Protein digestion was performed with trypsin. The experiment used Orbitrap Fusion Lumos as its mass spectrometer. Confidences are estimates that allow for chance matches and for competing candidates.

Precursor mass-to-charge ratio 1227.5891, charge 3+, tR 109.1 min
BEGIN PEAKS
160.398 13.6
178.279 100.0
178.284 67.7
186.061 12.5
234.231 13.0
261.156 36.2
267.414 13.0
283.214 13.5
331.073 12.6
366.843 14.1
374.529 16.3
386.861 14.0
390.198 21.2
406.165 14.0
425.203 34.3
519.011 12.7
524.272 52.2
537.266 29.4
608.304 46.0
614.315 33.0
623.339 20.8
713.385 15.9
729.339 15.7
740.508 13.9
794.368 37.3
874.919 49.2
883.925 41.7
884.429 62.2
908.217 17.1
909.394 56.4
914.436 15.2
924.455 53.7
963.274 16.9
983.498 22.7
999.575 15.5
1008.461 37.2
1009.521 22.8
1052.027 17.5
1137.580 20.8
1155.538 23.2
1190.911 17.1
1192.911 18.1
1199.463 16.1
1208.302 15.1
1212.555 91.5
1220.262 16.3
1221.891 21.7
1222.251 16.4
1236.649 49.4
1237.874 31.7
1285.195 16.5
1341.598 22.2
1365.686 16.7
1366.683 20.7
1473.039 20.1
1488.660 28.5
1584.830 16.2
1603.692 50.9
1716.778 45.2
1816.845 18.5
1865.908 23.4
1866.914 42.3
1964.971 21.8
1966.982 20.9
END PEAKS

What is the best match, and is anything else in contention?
{"(pyro)-QAELVVKEEGAVEEGNTVVLDFEGFVDGEAFEGGK": "99%"}

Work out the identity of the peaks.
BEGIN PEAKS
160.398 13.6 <?>
178.279 100.0 <?>
178.284 67.7 <?>
186.061 12.5 <?>
234.231 13.0 <?>
261.156 36.2 <y3>
267.414 13.0 <?>
283.214 13.5 <?>
331.073 12.6 <?>
366.843 14.1 <?>
374.529 16.3 <?>
386.861 14.0 <?>
390.198 21.2 <y4>
406.165 14.0 <?>
425.203 34.3 <b4>
519.011 12.7 <?>
524.272 52.2 <b5>
537.266 29.4 <y5>
608.304 46.0 <y6>
614.315 33.0 <?>
623.339 20.8 <b6>
713.385 15.9 <?>
729.339 15.7 <?>
740.508 13.9 <?>
794.368 37.3 <y8>
874.919 49.2 <b17-H2O++>
883.925 41.7 <b17++>
884.429 62.2 <b17++ isotope>
908.217 17.1 <?>
909.394 56.4 <y9>
914.436 15.2 <?>
924.455 53.7 <b18-H2O++>
963.274 16.9 <?>
983.498 22.7 <?>
999.575 15.5 <?>
1008.461 37.2 <y10>
1009.521 22.8 <b9>
1052.027 17.5 <?>
1137.580 20.8 <b11>
1155.538 23.2 <y11>
1190.911 17.1 <?>
1192.911 18.1 <?>
1199.463 16.1 <?>
1208.302 15.1 <?>
1212.555 91.5 <y12>
1220.262 16.3 <?>
1221.891 21.7 <?>
1222.251 16.4 <?>
1236.649 49.4 <b12>
1237.874 31.7 <?>
1285.195 16.5 <?>
1341.598 22.2 <y13>
1365.686 16.7 <b13>
1366.683 20.7 <b13 isotope>
1473.039 20.1 <?>
1488.660 28.5 <y14>
1584.830 16.2 <?>
1603.692 50.9 <y15>
1716.778 45.2 <y16>
1816.845 18.5 <?>
1865.908 23.4 <b18>
1866.914 42.3 <b18 isotope>
1964.971 21.8 <b19>
1966.982 20.9 <?>
END PEAKS

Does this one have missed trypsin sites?
The peptide has 1, after K7.

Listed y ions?
y3, y4, y5, y6, y8, y9, y10, y11, y12, y13, y14, y15 and y16.

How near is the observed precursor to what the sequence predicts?
m/z calculated: 1227.5879. Resulting error: +1.0 ppm.